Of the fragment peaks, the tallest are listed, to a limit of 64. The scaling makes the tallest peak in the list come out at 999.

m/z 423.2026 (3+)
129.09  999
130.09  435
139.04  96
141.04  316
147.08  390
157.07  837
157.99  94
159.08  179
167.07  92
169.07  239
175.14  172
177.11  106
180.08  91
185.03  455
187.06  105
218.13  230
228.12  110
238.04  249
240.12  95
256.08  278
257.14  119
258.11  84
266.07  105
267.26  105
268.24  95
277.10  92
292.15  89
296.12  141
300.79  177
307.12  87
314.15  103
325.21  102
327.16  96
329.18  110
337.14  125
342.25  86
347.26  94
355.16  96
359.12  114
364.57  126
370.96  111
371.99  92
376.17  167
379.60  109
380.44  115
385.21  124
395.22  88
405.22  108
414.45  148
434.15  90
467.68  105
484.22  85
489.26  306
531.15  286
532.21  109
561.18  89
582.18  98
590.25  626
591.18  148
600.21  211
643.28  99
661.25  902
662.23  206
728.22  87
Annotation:
y1 +K 147.08
y2 +A 218.13
y3 +E 347.26
y4 +S 434.15
y5 +P 531.15
b2 +SP 185.03
b3 +A 256.08
b11++ 561.18
y1-H2O 129.09
b2-H2O 167.07
b3-H2O 238.04
a2 157.07
a3 228.12
y5 13C 532.21
Match: SPASVKS(ph)PSEAK 98%
Modifications: phosphorylation on S7 | Precursor mass error: +0.2 ppm | Intensity explained: 35% | Bond coverage: 7 of 11 | Protein: Neurofilament heavy polypeptide (Nefh, P16884) | Position in protein: 684-695 | Protein's organism: Rattus norvegicus | Order not shown by the fragments: S1-P2, S4-S7

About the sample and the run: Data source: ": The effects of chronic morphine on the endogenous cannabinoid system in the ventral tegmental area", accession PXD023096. This sample is of Rattus norvegicus origin. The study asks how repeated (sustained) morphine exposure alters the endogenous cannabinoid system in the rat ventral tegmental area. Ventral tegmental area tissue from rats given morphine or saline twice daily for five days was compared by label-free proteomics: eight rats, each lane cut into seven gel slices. MS instrument: Orbitrap Fusion Lumos. Low-resolution MS/MS; allow 0.5 m/z on fragment masses.